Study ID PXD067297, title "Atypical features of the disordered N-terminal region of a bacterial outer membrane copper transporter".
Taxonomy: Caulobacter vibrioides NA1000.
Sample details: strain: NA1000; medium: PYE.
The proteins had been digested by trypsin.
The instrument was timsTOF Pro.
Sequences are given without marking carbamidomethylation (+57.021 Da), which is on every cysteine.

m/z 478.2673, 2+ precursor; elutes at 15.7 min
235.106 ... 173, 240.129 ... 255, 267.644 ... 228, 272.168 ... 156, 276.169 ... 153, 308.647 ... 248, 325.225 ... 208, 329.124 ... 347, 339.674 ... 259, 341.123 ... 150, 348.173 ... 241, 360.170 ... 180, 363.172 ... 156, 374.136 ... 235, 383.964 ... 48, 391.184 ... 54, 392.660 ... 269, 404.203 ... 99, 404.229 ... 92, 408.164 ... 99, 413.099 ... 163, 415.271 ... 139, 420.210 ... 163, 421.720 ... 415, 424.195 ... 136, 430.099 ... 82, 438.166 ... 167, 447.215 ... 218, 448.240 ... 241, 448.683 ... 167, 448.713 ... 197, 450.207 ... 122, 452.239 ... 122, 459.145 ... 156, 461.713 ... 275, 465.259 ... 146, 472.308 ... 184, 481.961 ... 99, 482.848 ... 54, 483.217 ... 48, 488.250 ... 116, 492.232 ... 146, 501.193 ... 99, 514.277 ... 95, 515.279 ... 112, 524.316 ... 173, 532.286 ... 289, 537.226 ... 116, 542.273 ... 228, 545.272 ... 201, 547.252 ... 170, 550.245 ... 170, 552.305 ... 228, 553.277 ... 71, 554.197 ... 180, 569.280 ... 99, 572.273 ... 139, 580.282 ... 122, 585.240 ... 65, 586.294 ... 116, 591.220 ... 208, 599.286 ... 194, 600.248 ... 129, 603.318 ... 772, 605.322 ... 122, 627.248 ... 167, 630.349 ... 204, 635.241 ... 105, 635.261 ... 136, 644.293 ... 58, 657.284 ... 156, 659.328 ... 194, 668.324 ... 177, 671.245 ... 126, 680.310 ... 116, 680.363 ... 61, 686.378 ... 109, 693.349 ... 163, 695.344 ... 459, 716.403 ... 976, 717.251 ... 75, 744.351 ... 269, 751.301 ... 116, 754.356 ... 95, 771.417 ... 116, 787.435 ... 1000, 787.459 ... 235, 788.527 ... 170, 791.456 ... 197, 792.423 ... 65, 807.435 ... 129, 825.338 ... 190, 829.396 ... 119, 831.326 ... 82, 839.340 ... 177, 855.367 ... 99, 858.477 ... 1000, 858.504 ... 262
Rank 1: PAALAQQTR [very high]
Chemical formula: C40H70N14O13
Monoisotopic mass: 954.5247 Da
Error: -4.8 ppm
Intensity explained: 26%
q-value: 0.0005
Protein match: Tryptophan--tRNA ligase (trpS, Q9AC05)
Location: 62-70
Stretches of unproven order: T8-R9
Fragment ions:
- y2, 276.169
- y3, 404.229
- y4-H2O, 514.277
- a6, 524.316
- y4, 532.286
- b6, 552.305
- y5-NH3, 586.294
- y5, 603.318
- b7, 680.363
- y6, 716.403
- y7, 787.435
- y8, 858.477